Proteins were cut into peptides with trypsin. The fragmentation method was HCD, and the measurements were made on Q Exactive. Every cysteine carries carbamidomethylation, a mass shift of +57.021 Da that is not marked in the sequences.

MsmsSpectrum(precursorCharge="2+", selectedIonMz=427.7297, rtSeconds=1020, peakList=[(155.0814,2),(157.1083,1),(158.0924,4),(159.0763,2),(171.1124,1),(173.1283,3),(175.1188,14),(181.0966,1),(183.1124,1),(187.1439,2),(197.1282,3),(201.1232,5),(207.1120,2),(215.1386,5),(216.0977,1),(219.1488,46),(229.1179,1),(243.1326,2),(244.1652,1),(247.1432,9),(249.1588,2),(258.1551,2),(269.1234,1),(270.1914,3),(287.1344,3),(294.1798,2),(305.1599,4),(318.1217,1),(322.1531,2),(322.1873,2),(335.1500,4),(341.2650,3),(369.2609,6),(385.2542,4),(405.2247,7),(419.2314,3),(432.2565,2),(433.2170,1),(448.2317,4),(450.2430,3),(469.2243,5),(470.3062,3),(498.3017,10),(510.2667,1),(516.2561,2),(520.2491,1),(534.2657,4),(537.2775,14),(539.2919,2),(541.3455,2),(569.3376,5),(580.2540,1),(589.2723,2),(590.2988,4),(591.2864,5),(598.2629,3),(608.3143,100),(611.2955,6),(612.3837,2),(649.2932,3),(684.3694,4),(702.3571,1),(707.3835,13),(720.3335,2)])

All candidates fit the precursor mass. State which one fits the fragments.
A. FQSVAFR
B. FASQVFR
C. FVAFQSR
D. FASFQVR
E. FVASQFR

Result: E, FVASQFR. Matches (b and y ions) = 3 for A, 3 for B, 5 for C, 2 for D and 7 for E.

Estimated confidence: secure, 99%
Fragment matches:
157.11	y1-H2O
158.09	y1-NH3
159.08	internal-AS
171.11	internal-VA
175.12	y1
216.10	internal-SQ
219.15	a2
247.14	b2
269.12	internal-ASQ-H2O
287.13	internal-ASQ
305.16	y2-NH3
322.19	y2
433.22	y3-NH3
450.24	y3
520.25	y4-NH3
537.28	y4
590.30	y5-H2O
591.29	y5-NH3
608.31	y5
707.38	y6